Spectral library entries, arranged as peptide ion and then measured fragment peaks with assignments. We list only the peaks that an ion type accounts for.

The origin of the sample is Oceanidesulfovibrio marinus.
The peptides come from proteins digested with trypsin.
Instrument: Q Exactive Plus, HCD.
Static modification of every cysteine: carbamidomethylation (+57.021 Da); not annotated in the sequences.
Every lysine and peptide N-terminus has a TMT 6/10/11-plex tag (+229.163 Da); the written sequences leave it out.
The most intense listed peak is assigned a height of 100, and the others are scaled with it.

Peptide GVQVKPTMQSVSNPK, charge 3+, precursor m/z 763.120
230.170 74 cleaved tag
376.275 23 y1
386.259 25 b2
473.328 100 y2
485.825 74 b5 2+
514.316 16 b3
584.874 16 b7 2+
585.378 16 b7 2+ 13C
587.370 14 y3
613.385 13 b4
650.395 31 b8 2+
674.402 46 y4
714.425 37 b9 2+
757.115 31 precursor-H2O 3+
757.444 77 precursor-NH3 3+
773.469 14 y5
807.476 27 b11 2+
837.982 15 y11 2+
838.484 17 y11 2+ 13C
850.992 28 b12 2+
860.505 24 y6
899.504 9 b13-NH3 2+
908.014 38 b13 2+
951.546 12 y13 2+
970.641 11 b5
988.561 10 y7
1317.703 23 y10
Confidence: firm

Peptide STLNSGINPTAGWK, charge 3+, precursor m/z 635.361
159.092 9 Imm-W
171.113 21 int(GI)
181.097 21 int(PT-H2O)
199.108 17 int(PT)
212.103 15 int(NP)
228.134 8 int(LN)
230.170 24 cleaved tag
376.275 71 y1
418.250 7 b2
444.760 31 y6 2+
531.333 18 b3
562.355 33 y2
619.376 100 y3
645.376 17 b4
690.413 55 y4
732.409 14 b5
772.406 6 b6-NH3
789.430 87 b6
791.459 20 y5
870.505 8 y6-H2O
874.518 16 a7
888.514 42 y6
902.514 44 b7
1016.557 45 b8
Confidence: firm